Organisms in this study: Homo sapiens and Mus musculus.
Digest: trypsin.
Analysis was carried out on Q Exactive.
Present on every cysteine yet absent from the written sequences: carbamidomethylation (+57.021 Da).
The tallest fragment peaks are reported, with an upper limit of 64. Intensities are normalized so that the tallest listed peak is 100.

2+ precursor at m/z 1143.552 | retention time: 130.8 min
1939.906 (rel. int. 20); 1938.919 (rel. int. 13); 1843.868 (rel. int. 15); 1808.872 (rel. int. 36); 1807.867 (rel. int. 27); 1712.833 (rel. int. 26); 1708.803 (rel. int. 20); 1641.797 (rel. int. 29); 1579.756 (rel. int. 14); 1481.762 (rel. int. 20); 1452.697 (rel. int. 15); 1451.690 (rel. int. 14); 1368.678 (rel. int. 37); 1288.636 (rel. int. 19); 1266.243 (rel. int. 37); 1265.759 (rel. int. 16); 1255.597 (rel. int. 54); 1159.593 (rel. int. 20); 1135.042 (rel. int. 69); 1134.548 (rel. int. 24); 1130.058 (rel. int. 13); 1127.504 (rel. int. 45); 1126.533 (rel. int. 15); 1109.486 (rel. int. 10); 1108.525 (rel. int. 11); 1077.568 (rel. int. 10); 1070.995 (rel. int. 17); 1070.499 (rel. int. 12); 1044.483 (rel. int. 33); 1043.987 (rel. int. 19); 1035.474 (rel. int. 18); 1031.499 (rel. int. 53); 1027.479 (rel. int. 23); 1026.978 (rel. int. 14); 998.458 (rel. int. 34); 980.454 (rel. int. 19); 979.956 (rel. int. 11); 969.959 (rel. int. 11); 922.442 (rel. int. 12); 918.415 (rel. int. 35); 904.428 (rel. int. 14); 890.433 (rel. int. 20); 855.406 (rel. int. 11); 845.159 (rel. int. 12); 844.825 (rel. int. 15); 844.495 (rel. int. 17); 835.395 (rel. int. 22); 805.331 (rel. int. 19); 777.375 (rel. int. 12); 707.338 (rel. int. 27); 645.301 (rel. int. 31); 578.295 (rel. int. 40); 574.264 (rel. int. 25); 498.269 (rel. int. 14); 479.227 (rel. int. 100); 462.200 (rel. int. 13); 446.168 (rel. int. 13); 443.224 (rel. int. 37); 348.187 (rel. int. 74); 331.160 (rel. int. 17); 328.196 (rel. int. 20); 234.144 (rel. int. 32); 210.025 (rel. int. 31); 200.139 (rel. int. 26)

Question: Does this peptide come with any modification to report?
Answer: No.

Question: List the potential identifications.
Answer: {"AKQDMACLLKEYQEVMNSK": "firm, 99%"}

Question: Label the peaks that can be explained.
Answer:
b2: 200.14
y2: 234.14
b3: 328.20
y3-NH3: 331.16
y3: 348.19
b4: 443.22
QDMA internal: 446.17
y4-NH3: 462.20
y4: 479.23
b5: 574.26
y5: 578.30
b6: 645.30
y6: 707.34
b7: 805.33
y7: 835.40
b8: 918.42
y15^2: 922.44
b16^2: 969.96
y16^2: 979.96
y8-H2O: 980.45
y8: 998.46
b17^2: 1026.98
b17^2+i: 1027.48
b9: 1031.50
y17-NH3^2: 1035.47
y17^2: 1043.99
y17^2+i: 1044.48
b18^2: 1070.50
b18^2+i: 1071.00
y9-H2O: 1109.49
y9: 1127.50
precursor-H2O^2: 1134.55
precursor-NH3^2: 1135.04
b10: 1159.59
y10: 1255.60
b11: 1288.64
y11: 1368.68
b12: 1451.69
b12+i: 1452.70
y12: 1481.76
b13: 1579.76
y13: 1641.80
b14: 1708.80
y14: 1712.83
b15: 1807.87
b15+i: 1808.87
y15: 1843.87
b16: 1938.92
b16+i: 1939.91